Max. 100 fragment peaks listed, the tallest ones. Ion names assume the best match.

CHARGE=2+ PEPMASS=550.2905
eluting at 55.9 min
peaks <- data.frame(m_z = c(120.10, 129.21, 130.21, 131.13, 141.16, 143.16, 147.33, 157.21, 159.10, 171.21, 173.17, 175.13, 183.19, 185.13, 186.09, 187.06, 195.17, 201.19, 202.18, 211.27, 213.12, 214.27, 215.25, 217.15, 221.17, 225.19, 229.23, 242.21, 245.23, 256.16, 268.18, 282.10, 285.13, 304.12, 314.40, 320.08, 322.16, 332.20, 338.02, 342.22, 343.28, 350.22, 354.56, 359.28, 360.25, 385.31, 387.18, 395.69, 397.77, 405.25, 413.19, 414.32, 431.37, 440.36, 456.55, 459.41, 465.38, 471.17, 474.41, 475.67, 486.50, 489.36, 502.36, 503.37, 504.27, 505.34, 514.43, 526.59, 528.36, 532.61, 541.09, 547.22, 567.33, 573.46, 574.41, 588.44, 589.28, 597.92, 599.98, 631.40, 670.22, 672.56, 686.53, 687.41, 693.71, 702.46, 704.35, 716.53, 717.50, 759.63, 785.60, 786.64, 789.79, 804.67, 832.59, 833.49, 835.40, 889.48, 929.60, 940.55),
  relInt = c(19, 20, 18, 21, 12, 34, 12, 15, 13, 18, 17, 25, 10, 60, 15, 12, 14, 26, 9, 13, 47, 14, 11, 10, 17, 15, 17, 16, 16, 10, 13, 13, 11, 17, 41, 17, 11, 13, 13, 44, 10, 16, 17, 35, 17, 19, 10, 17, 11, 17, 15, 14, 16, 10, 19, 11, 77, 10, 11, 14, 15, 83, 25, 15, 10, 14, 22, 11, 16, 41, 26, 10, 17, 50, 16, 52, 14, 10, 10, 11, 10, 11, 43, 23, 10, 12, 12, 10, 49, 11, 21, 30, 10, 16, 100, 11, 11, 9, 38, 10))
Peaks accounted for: 143.16 [a2], 157.21 [y1-H2O], 171.21 [b2], 175.13 [y1], 268.18 [b3], 359.28 [y6²⁺], 385.31 [y3-NH3], 465.38 [y8²⁺], 489.36 [y4], 588.44 [y5], 589.28 [y5 M+1], 717.50 [y6], 832.59 [y7], 833.49 [y7 M+1], 929.60 [y8]
Best hit: GLPDEVSLNR - 99%
Mods: none
Formula: C46H78N14O17
Intensity explained: 29%
Cleavages seen: 6 of 9
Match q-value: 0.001
Protein match: Chaperone protein ClpB (clpB, Q9RVI3)
Position in protein: 121-130
Taxon: Deinococcus radiodurans
Measured neutral mass: 1098.566 Da

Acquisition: Digestion was done with trypsin. The technique used to fragment the peptides was HCD. Expect fragment mass errors of up to 0.5 m/z.